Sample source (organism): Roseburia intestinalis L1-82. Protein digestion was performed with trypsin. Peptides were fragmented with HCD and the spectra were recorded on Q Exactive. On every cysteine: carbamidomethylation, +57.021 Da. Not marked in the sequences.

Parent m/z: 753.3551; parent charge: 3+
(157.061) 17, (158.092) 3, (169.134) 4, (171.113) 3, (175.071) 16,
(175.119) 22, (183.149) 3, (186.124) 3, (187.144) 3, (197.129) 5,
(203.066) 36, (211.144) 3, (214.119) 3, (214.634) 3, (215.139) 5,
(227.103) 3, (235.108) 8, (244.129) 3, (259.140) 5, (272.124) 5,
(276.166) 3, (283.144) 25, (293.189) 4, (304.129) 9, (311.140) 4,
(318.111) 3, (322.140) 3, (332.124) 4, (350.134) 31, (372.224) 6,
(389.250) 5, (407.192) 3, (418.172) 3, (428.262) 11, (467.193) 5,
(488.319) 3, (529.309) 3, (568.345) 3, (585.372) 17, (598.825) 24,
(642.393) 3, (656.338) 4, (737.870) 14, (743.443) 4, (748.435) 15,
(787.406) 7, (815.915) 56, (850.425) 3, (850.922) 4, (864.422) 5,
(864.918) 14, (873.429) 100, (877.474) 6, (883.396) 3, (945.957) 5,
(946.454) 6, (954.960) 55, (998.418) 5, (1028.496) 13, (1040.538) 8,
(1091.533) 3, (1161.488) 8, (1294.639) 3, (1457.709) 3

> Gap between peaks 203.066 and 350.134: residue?
The residue matching the gap of 147.068 is phenylalanine (F), residue mass 147.068.

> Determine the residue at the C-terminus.
Arginine, written R.

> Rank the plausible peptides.
SDFYN[Deamidated]GVYDRYEYPVLTR
How sure: 0.99

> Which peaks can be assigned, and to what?
y1-NH3+ = 158.092; internal PV-CO = 169.134; a2+ = 175.071; y1+ = 175.119; y3-H2O++ = 186.124; internal LT-CO = 187.144; internal PV = 197.129; b2+ = 203.066; internal LT = 215.139; y2-NH3+ = 259.140; internal N[Deamidated]GV = 272.124; y2+ = 276.166; internal FY-CO = 283.144; y5++ = 293.189; internal FY = 311.140; a3+ = 322.140; b3-H2O+ = 332.124; b3+ = 350.134; y3-NH3+ = 372.224; y3+ = 389.250; y4+ = 488.319; y5-NH3+ = 568.345; y5+ = 585.372; y9++ = 598.825; y10++ = 656.338; y11++ = 737.870; y6+ = 748.435; y12++ = 787.406; y13++ = 815.915; y14-H2O++ = 864.422; y14-NH3++ = 864.918; y14++ = 873.429; y7+ = 877.474; y15-H2O++ = 945.957; y15-NH3++ = 946.454; y15++ = 954.960; y16++ = 1028.496; y8+ = 1040.538; y10-NH3+ = 1294.639; y11-NH3+ = 1457.709